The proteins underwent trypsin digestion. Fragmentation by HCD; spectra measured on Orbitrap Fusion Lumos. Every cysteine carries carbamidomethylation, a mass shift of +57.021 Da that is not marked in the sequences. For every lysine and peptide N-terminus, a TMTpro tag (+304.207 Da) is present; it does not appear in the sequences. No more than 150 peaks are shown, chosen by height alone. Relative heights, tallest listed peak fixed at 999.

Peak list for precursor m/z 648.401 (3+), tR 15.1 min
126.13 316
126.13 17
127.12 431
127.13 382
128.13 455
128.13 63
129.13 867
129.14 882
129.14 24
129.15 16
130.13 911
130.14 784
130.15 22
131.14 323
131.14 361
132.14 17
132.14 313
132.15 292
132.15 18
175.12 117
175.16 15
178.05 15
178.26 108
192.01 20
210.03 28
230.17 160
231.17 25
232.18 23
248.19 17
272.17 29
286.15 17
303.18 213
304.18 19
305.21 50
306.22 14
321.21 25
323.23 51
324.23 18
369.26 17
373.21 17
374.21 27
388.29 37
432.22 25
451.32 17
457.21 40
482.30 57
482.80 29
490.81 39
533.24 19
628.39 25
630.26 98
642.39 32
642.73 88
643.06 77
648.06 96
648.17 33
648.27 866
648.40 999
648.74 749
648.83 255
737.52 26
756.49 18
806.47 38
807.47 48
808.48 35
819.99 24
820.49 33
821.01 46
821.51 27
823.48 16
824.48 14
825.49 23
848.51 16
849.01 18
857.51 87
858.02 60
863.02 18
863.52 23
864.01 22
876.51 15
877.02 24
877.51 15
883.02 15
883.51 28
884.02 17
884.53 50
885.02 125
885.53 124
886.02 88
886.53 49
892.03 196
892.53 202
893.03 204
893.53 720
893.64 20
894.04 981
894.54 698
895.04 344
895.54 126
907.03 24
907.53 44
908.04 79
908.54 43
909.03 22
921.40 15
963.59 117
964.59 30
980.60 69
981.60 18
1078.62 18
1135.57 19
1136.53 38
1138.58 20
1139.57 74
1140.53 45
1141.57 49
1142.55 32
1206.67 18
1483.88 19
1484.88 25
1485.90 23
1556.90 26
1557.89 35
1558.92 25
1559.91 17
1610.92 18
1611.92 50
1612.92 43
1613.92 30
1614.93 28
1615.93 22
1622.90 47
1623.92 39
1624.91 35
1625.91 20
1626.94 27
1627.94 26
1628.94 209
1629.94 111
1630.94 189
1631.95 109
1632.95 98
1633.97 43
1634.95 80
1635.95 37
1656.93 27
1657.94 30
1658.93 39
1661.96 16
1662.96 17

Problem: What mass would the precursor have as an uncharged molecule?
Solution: M = (m/z − 1.00728) × 3 = 1942.181 Da.

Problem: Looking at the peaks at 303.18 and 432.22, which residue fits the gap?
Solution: The spacing of 129.04 matches glutamate (E), whose residue mass is 129.04.

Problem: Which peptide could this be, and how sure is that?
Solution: {"KQDKVEQR": 0.99}

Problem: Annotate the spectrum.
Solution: tag reporter 126.13, tag reporter 126.13, tag reporter 127.12, tag reporter 127.13, tag reporter 128.13, tag reporter 128.13, tag reporter 129.13, tag reporter 129.14, tag reporter 129.14, tag reporter 130.13, tag reporter 130.14, tag reporter 130.15, tag reporter 131.14, tag reporter 131.14, tag reporter 132.14, tag reporter 132.14, tag reporter 132.15, tag reporter 132.15, y1 175.12, y2-NH3 286.15, y2 303.18, y2 M+1 304.18, tag ion 305.21, tag ion M+1 306.22, b1 2+ 369.26, y3 432.22, y5 2+ 482.30, y5 2+ M+1 482.80, b3 2+ 490.81, parent-H2O 3+ 642.39, parent-NH3 3+ 642.73, parent-NH3 3+ M+1 643.06, parent 3+ 648.40, parent 3+ M+1 648.74, b1 737.52, b5 2+ 756.49, b6 2+ 821.01, b6 2+ M+1 821.51, b7-NH3 2+ 876.51, b7-NH3 2+ M+1 877.02, b7-NH3 2+ M+2 877.51, y5 963.59, y5 M+1 964.59, b3 980.60, b3 M+1 981.60, y6 1078.62, y7 1206.67

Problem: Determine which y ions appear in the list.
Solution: y1, y2, y3, y5, y6 and y7.

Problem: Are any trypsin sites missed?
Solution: 2 (after K1 and K4).

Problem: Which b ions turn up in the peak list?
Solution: b1, b3, b5 and b6.

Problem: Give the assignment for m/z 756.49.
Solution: m/z 756.49 is identified as b5 2+, representing the first 5 residues (KQDKV), charge 2+.